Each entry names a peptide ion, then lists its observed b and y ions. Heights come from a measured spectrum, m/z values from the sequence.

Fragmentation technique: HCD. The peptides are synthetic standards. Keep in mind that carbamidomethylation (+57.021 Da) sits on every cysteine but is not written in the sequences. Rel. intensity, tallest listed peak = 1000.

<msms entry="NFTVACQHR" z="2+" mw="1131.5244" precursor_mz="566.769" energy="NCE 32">
<productMz>871.420 671.304 770.373 262.119 600.267 436.214 363.166 175.119 312.178 440.236 509.748 336.156 385.690 300.637</productMz>
<int>1000 891 625 364 285 238 169 161 103 76 75 64 52 24</int>
<ion>"y7" "y5" "y6" "b2" "y4" "y7++" "b3" "y1" "y2" "y3" "y8++" "y5++" "y6++" "y4++"</ion>
</msms>

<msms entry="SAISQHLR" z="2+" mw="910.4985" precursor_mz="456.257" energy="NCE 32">
<productMz>640.353 753.437 377.222 320.680 425.262 175.119 159.076 553.320 288.203 272.160 412.741 624.310 359.193 737.394 824.474 277.164</productMz>
<int>1000 331 242 192 188 179 179 166 68 65 63 25 22 18 17 11</int>
<ion>"y5" "y6" "y6++" "y5++" "y3" "y1" "b2" "y4" "y2" "b3" "y7++" "b6" "b4" "b7" "y7" "y4++"</ion>
</msms>

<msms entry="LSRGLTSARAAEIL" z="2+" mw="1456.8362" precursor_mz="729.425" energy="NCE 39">
<productMz>672.883 607.336 1101.626 931.521 471.778 357.224 663.878 830.473 245.186 786.447 201.123 132.102 715.410 629.367 1044.605 628.378 743.441 672.404 527.330 542.815 507.296 414.246</productMz>
<int>1000 562 463 260 218 171 153 126 109 104 93 89 78 74 72 70 56 55 51 46 45 35</int>
<ion>"y13++" "b12++" "y11" "y9" "b9++" "b3" "b13++" "y8" "y2" "b8" "b2" "y1" "b7" "y12++" "y10" "b6" "y7" "y6" "b5" "b11++" "b10++" "b4"</ion>
</msms>

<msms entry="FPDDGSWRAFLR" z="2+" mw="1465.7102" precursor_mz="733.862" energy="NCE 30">
<productMz>496.775 554.288 175.119 611.802 660.328 506.309 1292.606 475.182 992.542 245.128 360.155 435.271 288.203 961.416 1179.522 516.730 1032.453 468.264 424.748 1222.596 646.807 662.410 590.265</productMz>
<int>1000 457 161 144 82 44 42 28 16 15 13 13 13 11 10 10 8 8 7 6 6 5 4</int>
<ion>"y8++" "y9++" "y1" "y10++" "y11++" "y4" "b11" "b4" "y8" "b2" "b3" "y3" "y2" "b8" "b10" "b9++" "b9" "y7++" "y6++" "y10" "b11++" "y5" "b10++"</ion>
</msms>

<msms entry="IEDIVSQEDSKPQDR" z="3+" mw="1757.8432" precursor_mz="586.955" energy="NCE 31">
<productMz>758.866 595.276 644.810 823.387 515.257 243.134 358.161 175.119 701.352 1189.544 551.760</productMz>
<int>1000 813 771 737 694 526 511 471 389 237 131</int>
<ion>"y13++" "y10++" "y11++" "y14++" "y4" "b2" "b3" "y1" "y12++" "y10" "y9++"</ion>
</msms>

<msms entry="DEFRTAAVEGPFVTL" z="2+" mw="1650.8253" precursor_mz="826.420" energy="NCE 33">
<productMz>1076.501 233.150 1019.479 890.437 791.368 1320.622 538.754 587.280 720.331 1419.690 132.102 548.246 510.243 760.873 445.722 245.077 576.339 660.815 633.361 332.218 396.188 649.294 762.403 710.349</productMz>
<int>1000 726 687 656 425 290 234 140 128 104 103 96 77 75 74 70 68 56 48 43 42 39 20 18</int>
<ion>"b10" "y2" "b9" "b8" "b7" "b12" "b10++" "b11++" "b6" "b13" "y1" "b4" "b9++" "b14++" "b8++" "b2" "y5" "b12++" "y6" "y3" "b7++" "b5" "y7" "b13++"</ion>
</msms>

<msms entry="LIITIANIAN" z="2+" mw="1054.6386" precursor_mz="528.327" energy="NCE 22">
<productMz>829.478 227.175 133.061 942.562 923.592</productMz>
<int>1000 599 292 125 109</int>
<ion>"y8" "b2" "y1" "y9" "b9"</ion>
</msms>

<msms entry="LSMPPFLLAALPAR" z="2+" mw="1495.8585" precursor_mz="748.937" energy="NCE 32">
<productMz>583.358 1068.656 1165.709 711.451 598.367 824.535 527.330 534.832 971.604 343.209 456.293 201.123 175.119 1296.750 1383.782 786.422 429.217 648.878 332.164 673.338 246.156 899.506 486.305</productMz>
<int>1000 250 188 167 164 98 77 66 64 60 38 34 29 11 8 4 4 3 3 3 1 1 1</int>
<ion>"y11++" "y10" "y11" "y7" "y6" "y8" "y5" "y10++" "y9" "y3" "y4" "b2" "y1" "y12" "y13" "b7" "b4" "y12++" "b3" "b6" "y2" "b8" "y9++"</ion>
</msms>

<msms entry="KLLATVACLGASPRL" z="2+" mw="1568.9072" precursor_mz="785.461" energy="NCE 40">
<productMz>944.498 1215.651 1144.614 1328.735 600.346 385.256 1043.567 873.461 242.186 713.430 132.102 426.307 355.270 1441.820 472.288</productMz>
<int>1000 830 663 541 496 442 437 407 288 273 167 166 143 128 98</int>
<ion>"y9" "y12" "y11" "y13" "y6" "y3" "y10" "y8" "b2" "y7" "y1" "b4" "b3" "y14" "y4"</ion>
</msms>

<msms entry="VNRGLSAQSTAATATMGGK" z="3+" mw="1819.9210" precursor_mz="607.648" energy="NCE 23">
<productMz>736.366 807.403 665.329 564.281 995.483 413.730 543.289 826.453 578.807 908.451 698.394 507.770 457.246 493.244 913.485 629.331 540.325 627.357 454.729 498.245 809.404 392.196 261.156 1014.533 1085.570 333.168 368.687 562.274 147.113 370.220 404.205</productMz>
<int>1000 583 582 298 287 279 240 208 202 191 161 141 133 129 117 102 90 83 82 68 58 56 51 48 23 23 22 21 16 14 13</int>
<ion>"y8" "y9" "y7" "y6" "y11" "b8++" "b11++" "b8" "b12++" "y10" "b7" "b10++" "b9++" "y5" "b9" "b13++" "b5" "b6" "y10++" "y11++" "b17++" "y4" "y3" "b10" "b11" "y7++" "y8++" "y12++" "y1" "b3" "y9++"</ion>
</msms>

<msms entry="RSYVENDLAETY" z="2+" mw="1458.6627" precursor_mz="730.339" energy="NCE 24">
<productMz>283.129 1177.548 1048.506 977.469 524.757 182.081 639.802 864.385 589.278 489.238 432.696 506.272 635.315 412.171 1278.596 483.209 749.358 407.204 596.293 954.405 244.140</productMz>
<int>1000 917 707 549 426 388 387 377 280 242 125 110 100 96 81 47 37 22 20 10 8</int>
<ion>"y2" "b10" "b9" "b8" "b9++" "y1" "b11++" "b7" "b10++" "b8++" "b7++" "b4" "b5" "y3" "b11" "y4" "b6" "b3" "y5" "y8" "b2"</ion>
</msms>

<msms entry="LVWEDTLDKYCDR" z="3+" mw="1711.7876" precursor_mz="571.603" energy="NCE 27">
<productMz>750.825 657.785 800.359 213.160 593.264 535.750 856.362 175.119 613.240 741.335 1185.521 450.177 969.446 1070.494 485.227 1314.563 428.685 371.171 290.146</productMz>
<int>1000 135 105 100 77 33 33 28 26 25 23 13 12 11 7 7 5 4 3</int>
<ion>"y11++" "y10++" "y12++" "b2" "y9++" "y8++" "y6" "y1" "y4" "y5" "y9" "y3" "y7" "y8" "y7++" "y10" "y6++" "y5++" "y2"</ion>
</msms>

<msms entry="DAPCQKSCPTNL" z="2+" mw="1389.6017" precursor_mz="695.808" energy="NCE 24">
<productMz>602.776 444.245 947.371 246.145 630.261 1204.545 819.403 1145.471 187.071 1107.492 638.295 573.239 604.276 787.340 572.213 691.308 554.250 444.155 700.308 284.124 347.193 522.716 1044.424 132.102</productMz>
<int>1000 84 54 38 24 22 21 18 17 15 15 13 13 10 8 7 6 5 4 4 4 3 2 1</int>
<ion>"y10++" "y4" "b8" "y2" "b11++" "y10" "y7" "b10" "b2" "y9" "y11++" "b10++" "y5" "b7" "b5" "y6" "y9++" "b4" "b6" "b3" "y3" "b9++" "b9" "y1"</ion>
</msms>